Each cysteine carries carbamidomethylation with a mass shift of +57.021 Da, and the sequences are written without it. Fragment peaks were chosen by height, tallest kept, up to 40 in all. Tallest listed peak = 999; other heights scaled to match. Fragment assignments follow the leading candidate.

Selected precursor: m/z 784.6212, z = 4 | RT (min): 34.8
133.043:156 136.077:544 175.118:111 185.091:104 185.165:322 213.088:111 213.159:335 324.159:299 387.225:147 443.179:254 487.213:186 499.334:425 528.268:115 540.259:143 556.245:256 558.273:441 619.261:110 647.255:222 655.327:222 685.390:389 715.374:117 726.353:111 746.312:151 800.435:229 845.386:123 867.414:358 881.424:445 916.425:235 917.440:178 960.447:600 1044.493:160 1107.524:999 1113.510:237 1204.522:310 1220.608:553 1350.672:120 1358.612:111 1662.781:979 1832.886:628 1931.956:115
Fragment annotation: 133.04: imm C(cam), 136.08: imm Y, 175.12: y1, 185.09: int(DP-CO), 185.17: a2, 213.09: int(DP), 213.16: b2, 443.18: int(ETDP), 499.33: y4, 540.26: b5-H2O, 558.27: b5, 655.33: b6, 685.39: y6, 746.31: int(PPEYCV), 800.44: y7, 867.41: y15++, 881.42: b8, 960.45: y8, 1044.49: b9, 1107.52: y9, 1204.52: b10, 1220.61: y10, 1662.78: y14, 1832.89: y16, 1931.96: y17
Suggested sequence: VIETDPPEYCVVAPDTEIFCDGEPVKR
Confidence: very strong, 99%
Lower-ranked matches: none close
Calculated mass: 3134.4577 Da
Intensity explained: 78%
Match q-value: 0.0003
Protein match: Cell division cycle protein 48-like protein (E5676_scaffold202G00210, A0A5A7VA04)
Protein positions: 170-196
Species: Cucumis melo
Measured neutral mass: 3134.456 Da
Residues the ladder does not order: V1-I2, E3-D5, P7-E8, P14-E17, G22-E23, P24-K26

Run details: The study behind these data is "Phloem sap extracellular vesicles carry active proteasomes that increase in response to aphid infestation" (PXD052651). organism=Cucumis melo var. momordica. The study characterises the proteome of extracellular vesicles isolated from melon phloem sap and asks how it changes in response to aphid infestation. Vesicle samples from aphid-infested and non-infested plants were analysed; each run holds two pooled samples, with two runs per condition. Conditions of this sample: material: phloem sap extracellular vesicles. Peptides were generated by digestion with trypsin. Instrument | TripleTOF 5600.